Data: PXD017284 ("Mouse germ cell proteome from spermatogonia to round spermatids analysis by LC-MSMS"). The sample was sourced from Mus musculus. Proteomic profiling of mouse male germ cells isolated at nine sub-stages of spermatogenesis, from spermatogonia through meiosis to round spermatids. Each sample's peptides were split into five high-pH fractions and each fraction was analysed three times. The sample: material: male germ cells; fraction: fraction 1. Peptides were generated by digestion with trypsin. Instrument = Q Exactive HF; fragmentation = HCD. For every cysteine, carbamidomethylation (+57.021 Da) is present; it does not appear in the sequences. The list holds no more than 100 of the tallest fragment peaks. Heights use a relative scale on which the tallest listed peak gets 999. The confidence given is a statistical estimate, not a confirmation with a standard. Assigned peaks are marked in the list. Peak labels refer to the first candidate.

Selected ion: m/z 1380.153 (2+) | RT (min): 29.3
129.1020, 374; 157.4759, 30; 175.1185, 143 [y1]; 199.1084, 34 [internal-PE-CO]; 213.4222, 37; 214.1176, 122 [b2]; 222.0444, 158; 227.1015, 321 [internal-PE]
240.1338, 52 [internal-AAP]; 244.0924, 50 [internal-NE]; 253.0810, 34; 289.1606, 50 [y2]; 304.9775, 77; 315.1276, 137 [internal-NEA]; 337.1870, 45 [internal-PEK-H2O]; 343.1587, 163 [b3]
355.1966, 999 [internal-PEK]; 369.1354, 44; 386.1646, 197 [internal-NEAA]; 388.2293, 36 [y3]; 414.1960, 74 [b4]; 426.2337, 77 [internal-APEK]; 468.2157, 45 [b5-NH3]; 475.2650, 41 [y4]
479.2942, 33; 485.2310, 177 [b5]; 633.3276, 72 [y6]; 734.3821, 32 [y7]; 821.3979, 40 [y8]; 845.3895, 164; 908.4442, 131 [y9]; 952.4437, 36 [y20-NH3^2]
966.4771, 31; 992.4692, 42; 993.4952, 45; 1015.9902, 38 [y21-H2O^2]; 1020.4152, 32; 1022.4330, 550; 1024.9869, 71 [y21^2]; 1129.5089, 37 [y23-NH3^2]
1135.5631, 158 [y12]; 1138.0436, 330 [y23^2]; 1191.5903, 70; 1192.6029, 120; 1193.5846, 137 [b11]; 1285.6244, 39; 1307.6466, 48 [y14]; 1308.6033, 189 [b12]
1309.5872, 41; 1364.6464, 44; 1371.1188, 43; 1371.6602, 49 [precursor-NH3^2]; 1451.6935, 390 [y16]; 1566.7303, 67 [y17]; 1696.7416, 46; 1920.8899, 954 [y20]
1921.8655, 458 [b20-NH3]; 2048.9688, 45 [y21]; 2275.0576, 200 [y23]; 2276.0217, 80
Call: VNEAAPEKPQEDSGTAGGISSTSASVNR 99%
Modified residues: none | Chemical formula: C111H183N35O47 | Backbone bonds with an ion: 18 of 27 | Protein match: E3 ubiquitin-protein ligase UBR4 (Ubr4, A2AN08) | Organism: Mus musculus | Precursor neutral mass: 2758.291 Da